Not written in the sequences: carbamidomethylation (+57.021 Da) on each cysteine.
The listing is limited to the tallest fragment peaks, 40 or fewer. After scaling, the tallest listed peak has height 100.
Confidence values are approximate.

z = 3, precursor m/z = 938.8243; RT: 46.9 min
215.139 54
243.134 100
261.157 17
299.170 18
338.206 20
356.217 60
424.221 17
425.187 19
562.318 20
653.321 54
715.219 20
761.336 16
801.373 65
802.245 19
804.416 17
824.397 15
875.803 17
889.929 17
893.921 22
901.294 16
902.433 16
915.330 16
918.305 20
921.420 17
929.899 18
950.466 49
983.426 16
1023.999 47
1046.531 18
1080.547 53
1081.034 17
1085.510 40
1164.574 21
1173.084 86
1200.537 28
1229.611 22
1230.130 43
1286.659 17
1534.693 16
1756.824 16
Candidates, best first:
1. ELLLGQLFLTEQEVSGEHLDGKTEK at M+1 (prob. 90%)
Molecular formula: C124H201N31O43
Calculated mass: 2812.4495 Da
Bonds covered: 8 of 24
Source protein: CDK5 regulatory subunit-associated protein 2 (CDK5RAP2, Q96SN8)
Residues: 801-825
Neutral mass: 2813.451 Da (M+1 peak)
Order not fixed by the main ion series: E1-L2, G5-Q6, T10-D20, G21-K25
Fragment ions: 215.139 a2, 243.134 b2, 261.157 int. LF, 299.170 int. LGQ, 338.206 b3-H2O, 356.217 b3, 562.318 y5, 893.921 y16(2+), 950.466 y17(2+), 1023.999 y18(2+), 1080.547 y19(2+), 1164.574 y21-NH3(2+), 1173.084 y21(2+), 1229.611 y22(2+)

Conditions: Species sampled: Homo sapiens. Sample details: run type: fraction series; strain: Hep3B; material: cells; health: hepatocellular carcinoma; method: Q Exactive, data-dependent LC-MS/MS; fraction: fraction 9. Fragmentation method: HCD.